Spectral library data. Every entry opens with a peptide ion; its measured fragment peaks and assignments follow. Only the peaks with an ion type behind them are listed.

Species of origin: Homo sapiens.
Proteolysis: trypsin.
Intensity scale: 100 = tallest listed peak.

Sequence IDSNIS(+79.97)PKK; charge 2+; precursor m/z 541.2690
229.121; 7 b2
372.264; 18 y3
430.195; 6 b4
539.261; 16 y4
554.366; 22 y5-H3PO4
652.339; 6 y5
668.409; 12 y6-H3PO4
755.444; 84 y7-H3PO4
766.387; 15 y6
837.442; 10 b8-H3PO4
853.420; 91 y7
870.470; 100 y8-H3PO4
968.446; 91 y8
1081.532; 71 precursor
Match probability: 0.99